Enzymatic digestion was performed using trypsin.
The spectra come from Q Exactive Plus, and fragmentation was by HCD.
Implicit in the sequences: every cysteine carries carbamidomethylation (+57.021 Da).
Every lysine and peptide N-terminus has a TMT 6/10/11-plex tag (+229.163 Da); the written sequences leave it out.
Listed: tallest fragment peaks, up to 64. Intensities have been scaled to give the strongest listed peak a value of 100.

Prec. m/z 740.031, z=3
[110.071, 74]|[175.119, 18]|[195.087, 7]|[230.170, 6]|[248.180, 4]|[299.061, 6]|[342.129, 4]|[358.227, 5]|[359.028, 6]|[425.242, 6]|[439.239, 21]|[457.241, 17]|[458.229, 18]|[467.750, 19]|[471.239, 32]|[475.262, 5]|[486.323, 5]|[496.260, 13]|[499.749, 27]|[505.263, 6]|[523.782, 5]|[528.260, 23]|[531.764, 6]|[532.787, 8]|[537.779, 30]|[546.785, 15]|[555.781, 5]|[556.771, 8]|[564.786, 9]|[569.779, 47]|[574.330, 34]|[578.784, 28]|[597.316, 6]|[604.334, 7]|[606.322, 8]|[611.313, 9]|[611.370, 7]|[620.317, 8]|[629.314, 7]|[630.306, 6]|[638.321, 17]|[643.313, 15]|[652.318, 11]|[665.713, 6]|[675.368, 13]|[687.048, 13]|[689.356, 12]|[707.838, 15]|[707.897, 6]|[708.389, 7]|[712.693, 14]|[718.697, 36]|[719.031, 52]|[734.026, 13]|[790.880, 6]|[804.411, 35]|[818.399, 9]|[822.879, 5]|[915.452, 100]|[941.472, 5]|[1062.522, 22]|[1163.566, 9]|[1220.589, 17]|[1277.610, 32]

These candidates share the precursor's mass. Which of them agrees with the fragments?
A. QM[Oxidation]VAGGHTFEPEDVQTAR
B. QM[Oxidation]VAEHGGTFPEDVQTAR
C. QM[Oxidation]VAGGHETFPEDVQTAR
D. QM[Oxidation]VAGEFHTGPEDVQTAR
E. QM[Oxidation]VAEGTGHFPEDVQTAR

Answer: B
b and y ions that find a matching peak: 13 for A, 25 for B, 18 for C, 13 for D and 18 for E.

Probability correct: 0.99
What each peak is: 110.07 [H immonium]; 175.12 [y1]; 195.09 [internal-HG]; 230.17 [intact tag]; 342.13 [internal-PED]; 358.23 [b1]; 458.23 [y8^2]; 471.24 [b6^2]; 475.26 [y4]; 499.75 [b7^2]; 505.26 [b2]; 528.26 [b8^2]; 531.76 [y9^2]; 569.78 [b9-18^2]; 574.33 [y5]; 578.78 [b9^2]; 604.33 [b3]; 611.37 [b4-64]; 630.31 [y12-18^2]; 643.31 [b10-18^2]; 652.32 [b10^2]; 675.37 [b4]; 689.36 [y6]; 707.84 [y13^2]; 718.70 [prec-64^3]; 719.03 [prec-64^3 isotope]; 734.03 [prec-18^3]; 804.41 [b5]; 818.40 [y7]; 822.88 [b13^2]; 915.45 [y8]; 941.47 [b6]; 1062.52 [y9]; 1163.57 [y10]; 1220.59 [y11]; 1277.61 [y12]